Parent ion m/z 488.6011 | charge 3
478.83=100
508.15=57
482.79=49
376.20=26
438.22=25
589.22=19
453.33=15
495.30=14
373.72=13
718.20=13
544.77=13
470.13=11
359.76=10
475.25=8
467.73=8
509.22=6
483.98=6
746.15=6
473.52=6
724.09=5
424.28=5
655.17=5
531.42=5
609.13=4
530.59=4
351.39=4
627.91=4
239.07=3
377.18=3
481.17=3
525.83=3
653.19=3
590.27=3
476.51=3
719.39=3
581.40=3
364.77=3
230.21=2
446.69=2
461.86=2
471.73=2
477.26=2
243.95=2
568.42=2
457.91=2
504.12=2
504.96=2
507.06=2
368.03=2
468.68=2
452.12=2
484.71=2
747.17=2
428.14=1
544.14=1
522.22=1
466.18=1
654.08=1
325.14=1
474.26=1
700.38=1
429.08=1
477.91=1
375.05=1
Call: (+229.16)-YDTHENVK(+229.16)
ID confidence: 99%
Other contenders: none
Modifications: a TMT 6/10/11-plex tag on the N-terminus and a TMT 6/10/11-plex tag on K8 | Elemental formula: C59[13C]8H104N14[15N]2O20 | Monoisotopic mass: 1462.7822 Da | Precursor error: -0.5 ppm | Bond coverage: 6 of 7 | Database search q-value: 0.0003 | Protein match: Rab-like protein 2A (Rabl2, E9Q9D5) | Residues whose order the peaks leave open: Y1-D2
Interpreted peaks:
478.83=100 = y6++
508.15=57 = b2+
482.79=49 = parent-H2O+++
376.20=26 = y1+
438.22=25 = b5++
589.22=19 = y3+
453.33=15 = unassigned
495.30=14 = b6++
373.72=13 = b4++
718.20=13 = y4+
544.77=13 = b7++
470.13=11 = y6-NH3++ or y6-H2O++
359.76=10 = y4++
475.25=8 = y2+
467.73=8 = unassigned
509.22=6 = b2+ isotope
483.98=6 = unassigned
746.15=6 = b4+
473.52=6 = unassigned
724.09=5 = unassigned
424.28=5 = unassigned
655.17=5 = unassigned
531.42=5 = unassigned
609.13=4 = b3+
530.59=4 = unassigned
351.39=4 = unassigned
627.91=4 = unassigned
239.07=3 = unassigned
377.18=3 = y1+ isotope
481.17=3 = unassigned
525.83=3 = unassigned
653.19=3 = unassigned
590.27=3 = y3+ isotope
476.51=3 = unassigned
719.39=3 = y4+ isotope
581.40=3 = unassigned
364.77=3 = unassigned
230.21=2 = unassigned
446.69=2 = unassigned
461.86=2 = unassigned
471.73=2 = unassigned
477.26=2 = unassigned
243.95=2 = unassigned
568.42=2 = unassigned
457.91=2 = unassigned
504.12=2 = unassigned
504.96=2 = unassigned
507.06=2 = unassigned
368.03=2 = unassigned
468.68=2 = unassigned
452.12=2 = unassigned
484.71=2 = unassigned
747.17=2 = b4+ isotope
428.14=1 = unassigned
544.14=1 = unassigned
522.22=1 = unassigned
466.18=1 = unassigned
654.08=1 = unassigned
325.14=1 = unassigned
474.26=1 = unassigned
700.38=1 = unassigned
429.08=1 = unassigned
477.91=1 = unassigned
375.05=1 = unassigned

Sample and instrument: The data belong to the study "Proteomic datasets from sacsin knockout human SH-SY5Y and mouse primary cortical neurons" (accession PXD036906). The material is from Mus musculus. The peptides result from digestion with trypsin. For these spectra the fragmentation method was CID. Fragment tolerance: 0.5 m/z.